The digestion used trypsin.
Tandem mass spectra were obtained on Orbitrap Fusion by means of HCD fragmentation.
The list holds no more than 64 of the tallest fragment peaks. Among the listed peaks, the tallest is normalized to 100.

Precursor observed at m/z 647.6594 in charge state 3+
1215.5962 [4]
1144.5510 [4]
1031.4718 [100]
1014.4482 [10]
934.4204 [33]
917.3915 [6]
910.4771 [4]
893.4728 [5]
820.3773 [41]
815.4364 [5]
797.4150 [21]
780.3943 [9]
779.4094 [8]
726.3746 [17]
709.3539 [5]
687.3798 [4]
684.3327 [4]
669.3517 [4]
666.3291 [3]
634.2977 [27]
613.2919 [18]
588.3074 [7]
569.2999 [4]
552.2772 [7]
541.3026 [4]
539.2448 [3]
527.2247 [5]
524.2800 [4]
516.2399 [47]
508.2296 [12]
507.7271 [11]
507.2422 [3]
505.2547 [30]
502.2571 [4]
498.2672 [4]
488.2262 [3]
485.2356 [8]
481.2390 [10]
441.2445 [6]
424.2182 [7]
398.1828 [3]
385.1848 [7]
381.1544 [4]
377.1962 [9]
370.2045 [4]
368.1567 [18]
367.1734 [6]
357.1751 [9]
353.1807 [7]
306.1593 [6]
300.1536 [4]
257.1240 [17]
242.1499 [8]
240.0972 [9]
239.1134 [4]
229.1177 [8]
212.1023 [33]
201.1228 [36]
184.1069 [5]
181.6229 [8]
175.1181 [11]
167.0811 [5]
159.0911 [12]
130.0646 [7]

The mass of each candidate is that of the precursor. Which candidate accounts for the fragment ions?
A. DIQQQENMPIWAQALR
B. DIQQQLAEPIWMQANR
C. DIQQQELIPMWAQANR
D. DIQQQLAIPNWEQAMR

D fits best. The b and y ion matches total 5 for A, 9 for B, 5 for C and 17 for D.

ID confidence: 99%
Peak annotations:
- y8, 1031.4718
- y8(2+), 516.2399
- y6, 820.3773
- a2, 201.1228
- PN internal, 212.1023
- y7, 934.4204
- y4, 505.2547
- y5, 634.2977
- b7, 797.4150
- b5, 613.2919
- b6, 726.3746
- QQ internal, 257.1240
- immonium W, 159.0911
- y8-NH3(2+) isotope, 508.2296
- y1, 175.1181
- y8-NH3(2+), 507.7271
- y8-NH3, 1014.4482
- b7-NH3, 780.3943
- b3, 357.1751
- y3, 377.1962
- b2, 229.1177
- b4, 485.2356
- IQ internal, 242.1499
- b7-H2O, 779.4094
- QQQ internal, 385.1848
- y2, 306.1593
- y7-NH3, 917.3915
- QQLA internal, 441.2445
- b6-NH3, 709.3539
- PNWE internal, 527.2247
- PN-CO internal, 184.1069
- b8-NH3, 893.4728
- y10, 1215.5962
- y9, 1144.5510
- IQQQ internal, 498.2672
- y4-NH3, 488.2262
- PNW internal, 398.1828